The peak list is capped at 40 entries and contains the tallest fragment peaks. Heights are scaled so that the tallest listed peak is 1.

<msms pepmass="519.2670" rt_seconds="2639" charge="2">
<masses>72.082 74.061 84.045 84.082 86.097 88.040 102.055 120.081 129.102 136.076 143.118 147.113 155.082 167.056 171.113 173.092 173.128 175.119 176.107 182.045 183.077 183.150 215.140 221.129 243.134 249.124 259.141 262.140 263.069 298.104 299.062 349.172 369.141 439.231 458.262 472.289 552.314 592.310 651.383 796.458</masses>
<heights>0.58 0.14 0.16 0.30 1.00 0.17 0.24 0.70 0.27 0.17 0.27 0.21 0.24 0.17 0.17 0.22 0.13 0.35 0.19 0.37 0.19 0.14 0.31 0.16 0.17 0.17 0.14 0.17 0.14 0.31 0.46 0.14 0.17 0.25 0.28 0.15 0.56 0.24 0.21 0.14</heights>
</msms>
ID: EADAVLYTR - 99%
Modified residues: none
Matched intensity: 50%
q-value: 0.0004
Source protein: Glutamine--fructose-6-phosphate aminotransferase [isomerizing] (glmS, O68956)
Protein's organism: Mycolicibacterium smegmatis
Residues whose order the peaks leave open: E1-A4, Y7-T8
Interpreted peaks:
- imm(V), 72.082
- imm(T), 74.061
- imm(E-H2O), 84.045
- imm(L/I), 86.097
- imm(D), 88.040
- a_1, 102.055
- imm(Y), 136.076
- AV-CO internal, 143.118
- AV internal, 171.113
- a_2, 173.092
- y_1, 175.119
- b_2-H2O, 183.077
- y_2-NH3, 259.141
- b_3-H2O, 298.104
- b_4-H2O, 369.141
- y_3, 439.231
- y_4, 552.314
- y_5, 651.383

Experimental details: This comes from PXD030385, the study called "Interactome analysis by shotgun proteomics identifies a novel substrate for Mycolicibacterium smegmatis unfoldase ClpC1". The analysed material came from Mycolicibacterium smegmatis MC2 155. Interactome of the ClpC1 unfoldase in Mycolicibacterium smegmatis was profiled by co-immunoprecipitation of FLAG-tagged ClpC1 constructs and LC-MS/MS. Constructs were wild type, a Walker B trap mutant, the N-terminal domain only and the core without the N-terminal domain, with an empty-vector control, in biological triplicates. Conditions of this sample: strain: MC2155; treatment: anti-FLAG co-immunoprecipitation. Proteolysis: trypsin. Instrument | Q Exactive.